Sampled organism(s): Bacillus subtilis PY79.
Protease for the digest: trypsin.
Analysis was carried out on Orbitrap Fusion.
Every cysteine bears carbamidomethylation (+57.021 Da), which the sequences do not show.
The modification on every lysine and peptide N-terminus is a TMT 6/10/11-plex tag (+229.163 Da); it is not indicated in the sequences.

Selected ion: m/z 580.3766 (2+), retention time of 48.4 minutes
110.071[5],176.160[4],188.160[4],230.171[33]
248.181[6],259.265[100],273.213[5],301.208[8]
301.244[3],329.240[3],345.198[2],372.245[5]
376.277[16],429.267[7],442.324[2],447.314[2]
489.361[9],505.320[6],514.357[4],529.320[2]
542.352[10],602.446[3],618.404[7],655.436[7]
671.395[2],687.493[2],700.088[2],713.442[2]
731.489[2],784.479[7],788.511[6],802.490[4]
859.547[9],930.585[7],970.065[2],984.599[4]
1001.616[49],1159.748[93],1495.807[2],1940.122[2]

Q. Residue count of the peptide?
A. It contains 7 residues.

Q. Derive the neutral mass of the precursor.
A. The m/z less the proton mass (1.00728), all multiplied by 2, is 1158.739 Da.

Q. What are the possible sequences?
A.
#1 AAGLLEK	99%

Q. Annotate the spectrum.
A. whole tag at 230.171, a1 at 273.213, b1 at 301.208, b2 at 372.245, y1 at 376.277, b3 at 429.267, y2 at 505.320, a4 at 514.357, b4 at 542.352, y3 at 618.404, b5 at 655.436, y4 at 731.489, b6 at 784.479, y5 at 788.511, y6 at 859.547, precursor at 1159.748

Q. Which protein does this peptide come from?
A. Serine/threonine-protein kinase PrkC (prkC, O34507), residues 373 to 379.

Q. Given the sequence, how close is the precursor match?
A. The computed m/z is 580.3762; the error is therefore +0.7 ppm.

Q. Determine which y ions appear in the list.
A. y1, y2, y3, y4, y5 and y6.